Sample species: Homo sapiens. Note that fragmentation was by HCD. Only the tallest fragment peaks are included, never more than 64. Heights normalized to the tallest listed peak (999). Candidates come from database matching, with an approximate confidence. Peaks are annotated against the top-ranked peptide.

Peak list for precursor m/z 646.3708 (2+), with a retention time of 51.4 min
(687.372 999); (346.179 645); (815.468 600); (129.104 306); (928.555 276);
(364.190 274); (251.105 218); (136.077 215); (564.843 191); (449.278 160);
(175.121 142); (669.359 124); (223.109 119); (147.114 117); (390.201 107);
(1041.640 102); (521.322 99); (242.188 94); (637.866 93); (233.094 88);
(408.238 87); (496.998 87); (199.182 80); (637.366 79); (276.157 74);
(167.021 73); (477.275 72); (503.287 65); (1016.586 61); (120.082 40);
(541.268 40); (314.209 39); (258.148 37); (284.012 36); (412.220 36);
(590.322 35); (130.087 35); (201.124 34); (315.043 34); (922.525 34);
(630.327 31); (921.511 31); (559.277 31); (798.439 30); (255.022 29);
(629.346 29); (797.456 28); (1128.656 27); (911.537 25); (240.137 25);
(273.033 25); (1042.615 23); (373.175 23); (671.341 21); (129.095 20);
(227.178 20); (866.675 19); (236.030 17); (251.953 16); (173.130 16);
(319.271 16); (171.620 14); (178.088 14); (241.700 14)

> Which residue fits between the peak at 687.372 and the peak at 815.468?
The gap amounts to 128.096; the matching residue is lysine (K) at residue mass 128.095.

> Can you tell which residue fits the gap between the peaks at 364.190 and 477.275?
The spacing comes out at 113.085. That corresponds to leucine or isoleucine (L/I), residue mass 113.084.

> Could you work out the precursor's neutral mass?
1290.727 Da, i.e. (m/z − 1.00728) × 2.

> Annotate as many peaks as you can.
y1-H2O: 129.104
y1-NH3: 130.087
imm Y: 136.077
y1: 147.114
int(SL-CO): 173.130
int(LI-CO): 199.182
int(SL): 201.124
a2: 223.109
int(LI): 227.178
b2-H2O: 233.094
int(IK): 242.188
b2: 251.105
y2-H2O: 258.148
y2: 276.157
int(SLI): 314.209
b3-H2O: 346.179
b3: 364.190
y3-NH3: 373.175
y3: 390.201
y7²⁺: 408.238
int(PSIN): 412.220
a4: 449.278
b4: 477.275
y4: 503.287
y9²⁺: 521.322
int(PSINE): 541.268
y10²⁺: 564.843
y5: 590.322
precursor-H2O²⁺: 637.366
precursor-H2O²⁺ M+1: 637.866
y6-H2O: 669.359
y6: 687.372
y7-H2O: 797.456
y7-NH3: 798.439
y7: 815.468
y8: 928.555
b9: 1016.586
y9: 1041.640

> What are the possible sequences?
YSLIKPSINEK
Confidence: very strong, 99%

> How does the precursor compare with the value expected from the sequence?
Error +6.7 ppm vs. calculated m/z 646.3665.

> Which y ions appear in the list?
y1, y2, y3, y4, y5, y6, y7, y8, y9 and y10.